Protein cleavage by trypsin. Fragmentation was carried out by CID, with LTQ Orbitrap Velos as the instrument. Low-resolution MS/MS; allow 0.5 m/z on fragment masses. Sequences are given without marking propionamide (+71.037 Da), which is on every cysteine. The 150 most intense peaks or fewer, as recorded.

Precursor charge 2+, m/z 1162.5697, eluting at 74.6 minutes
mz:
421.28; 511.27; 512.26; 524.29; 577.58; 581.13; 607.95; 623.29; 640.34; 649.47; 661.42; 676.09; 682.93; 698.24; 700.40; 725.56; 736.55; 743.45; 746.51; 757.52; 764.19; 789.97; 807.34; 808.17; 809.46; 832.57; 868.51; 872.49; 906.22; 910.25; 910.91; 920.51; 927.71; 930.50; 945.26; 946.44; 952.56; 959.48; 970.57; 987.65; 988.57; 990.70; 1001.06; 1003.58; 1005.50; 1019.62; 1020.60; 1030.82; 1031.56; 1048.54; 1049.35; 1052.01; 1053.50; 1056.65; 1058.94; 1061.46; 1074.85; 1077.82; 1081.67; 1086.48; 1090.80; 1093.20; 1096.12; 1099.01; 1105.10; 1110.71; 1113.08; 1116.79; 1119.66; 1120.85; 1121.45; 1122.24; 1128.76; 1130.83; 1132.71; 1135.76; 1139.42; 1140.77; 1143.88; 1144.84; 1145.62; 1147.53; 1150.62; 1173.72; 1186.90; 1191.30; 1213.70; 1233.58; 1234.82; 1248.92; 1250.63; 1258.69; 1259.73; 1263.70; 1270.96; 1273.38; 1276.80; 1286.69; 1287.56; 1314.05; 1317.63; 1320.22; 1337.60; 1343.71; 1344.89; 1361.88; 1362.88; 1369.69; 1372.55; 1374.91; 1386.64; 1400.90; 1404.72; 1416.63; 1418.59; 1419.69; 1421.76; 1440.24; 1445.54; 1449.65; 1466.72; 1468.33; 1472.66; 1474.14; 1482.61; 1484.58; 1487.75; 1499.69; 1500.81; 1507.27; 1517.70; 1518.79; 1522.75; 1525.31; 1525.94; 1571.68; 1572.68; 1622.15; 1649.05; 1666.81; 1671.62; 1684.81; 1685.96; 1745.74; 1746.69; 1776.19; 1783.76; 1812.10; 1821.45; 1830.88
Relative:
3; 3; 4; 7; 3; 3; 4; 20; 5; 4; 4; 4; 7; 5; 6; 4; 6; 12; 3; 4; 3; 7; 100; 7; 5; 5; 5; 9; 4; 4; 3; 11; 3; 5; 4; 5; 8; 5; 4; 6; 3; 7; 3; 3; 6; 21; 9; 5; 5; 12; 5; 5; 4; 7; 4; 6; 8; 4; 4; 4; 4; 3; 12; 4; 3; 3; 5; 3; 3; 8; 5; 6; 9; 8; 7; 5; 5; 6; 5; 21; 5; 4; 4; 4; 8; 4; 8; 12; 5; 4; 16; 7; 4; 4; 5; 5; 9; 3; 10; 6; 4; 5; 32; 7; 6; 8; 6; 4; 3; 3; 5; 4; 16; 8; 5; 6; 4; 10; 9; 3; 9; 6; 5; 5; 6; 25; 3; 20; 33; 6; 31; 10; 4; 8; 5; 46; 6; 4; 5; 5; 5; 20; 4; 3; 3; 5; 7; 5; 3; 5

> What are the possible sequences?
QLLDAVLSFSSDQLPEDM[Oxidation]ATK (0.99)

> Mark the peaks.
b5-17 524.29, b6-17 623.29, b6 640.34, a7 725.56, y7 807.34, y7 iso1 808.17, y8 920.51, b9-17 970.57, b9 987.65, b9 iso1 988.57, y9 1048.54, y9 iso1 1049.35, b10-18 1056.65, y11-17 1233.58, y11 1250.63, b12-18 1258.69, b12 1276.80, y12 1337.60, b13-18 1386.64, b13 1404.72, y13-18 1466.72, y13 1484.58, b14-17 1500.81, b14 1517.70, b14 iso1 1518.79, y14 1571.68, y14 iso1 1572.68, y15-18 1666.81, y15 1684.81, y15 iso1 1685.96, y16 1783.76

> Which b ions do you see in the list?
b6, b9, b12, b13 and b14.

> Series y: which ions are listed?
y7, y8, y9, y11, y12, y13, y14, y15 and y16.

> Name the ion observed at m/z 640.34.
You are looking at b6 at m/z 640.34, which corresponds to the first 6 residues (QLLDAV), charge 1+.

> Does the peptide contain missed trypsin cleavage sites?
Count: 0.